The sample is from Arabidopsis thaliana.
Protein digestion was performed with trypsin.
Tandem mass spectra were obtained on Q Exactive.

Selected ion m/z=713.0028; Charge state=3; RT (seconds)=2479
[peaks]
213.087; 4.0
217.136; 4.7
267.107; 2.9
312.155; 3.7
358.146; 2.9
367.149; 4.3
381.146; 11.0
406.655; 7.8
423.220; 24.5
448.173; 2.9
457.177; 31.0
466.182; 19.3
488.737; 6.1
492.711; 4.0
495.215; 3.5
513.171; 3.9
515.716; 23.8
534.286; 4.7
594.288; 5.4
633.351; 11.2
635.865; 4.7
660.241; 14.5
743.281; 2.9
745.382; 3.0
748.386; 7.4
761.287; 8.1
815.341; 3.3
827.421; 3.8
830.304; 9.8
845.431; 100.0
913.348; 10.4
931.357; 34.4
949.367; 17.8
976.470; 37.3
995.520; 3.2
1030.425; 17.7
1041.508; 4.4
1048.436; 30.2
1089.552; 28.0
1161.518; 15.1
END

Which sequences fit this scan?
{"HEMDFTSTVIMPDVNSVSK": "99%"}

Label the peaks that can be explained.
[(213.087, "internal-PD"), (267.107, "b2"), (312.155, "internal-PDV"), (381.146, "b6^2"), (423.220, "y8^2"), (466.182, "b8-H2O^2"), (488.737, "y9^2"), (513.171, "b4"), (515.716, "b9-H2O^2"), (534.286, "y5"), (633.351, "y6"), (660.241, "b5"), (743.281, "b6-H2O"), (748.386, "y7"), (761.287, "b6"), (827.421, "y8-H2O"), (830.304, "b7-H2O"), (845.431, "y8"), (931.357, "b8-H2O"), (949.367, "b8"), (976.470, "y9"), (1030.425, "b9-H2O"), (1048.436, "b9"), (1089.552, "y10"), (1161.518, "b10")]

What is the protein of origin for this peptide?
Putative RNA polymerase II subunit B1 CTD phosphatase RPAP2 homolog (At5g26760, F4K1B1), residues 201 to 219 (not unique: other genes encoding it, 3).

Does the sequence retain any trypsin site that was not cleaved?
No, none.